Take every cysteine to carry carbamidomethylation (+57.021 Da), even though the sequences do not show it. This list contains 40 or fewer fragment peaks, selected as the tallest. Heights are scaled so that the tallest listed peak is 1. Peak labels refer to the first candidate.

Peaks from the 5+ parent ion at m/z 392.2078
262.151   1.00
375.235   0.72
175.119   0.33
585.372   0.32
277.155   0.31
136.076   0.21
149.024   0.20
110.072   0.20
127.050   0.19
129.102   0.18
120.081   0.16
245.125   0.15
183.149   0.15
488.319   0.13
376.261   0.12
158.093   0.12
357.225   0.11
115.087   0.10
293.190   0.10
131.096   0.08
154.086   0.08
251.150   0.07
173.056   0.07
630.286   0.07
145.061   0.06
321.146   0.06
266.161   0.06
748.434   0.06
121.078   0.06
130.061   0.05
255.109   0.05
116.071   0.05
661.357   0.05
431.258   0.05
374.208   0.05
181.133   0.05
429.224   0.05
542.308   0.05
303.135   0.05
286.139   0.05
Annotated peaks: none
Best hit: none found

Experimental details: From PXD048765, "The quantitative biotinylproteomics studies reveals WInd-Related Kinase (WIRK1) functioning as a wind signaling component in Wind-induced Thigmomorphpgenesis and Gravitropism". The analysed material came from Arabidopsis thaliana. Sample conditions: material: aerial parts; treatment: wind 4 m/s for 5 min; genotype: MKK2-TurboID transgenic. MS used: Orbitrap Fusion Lumos.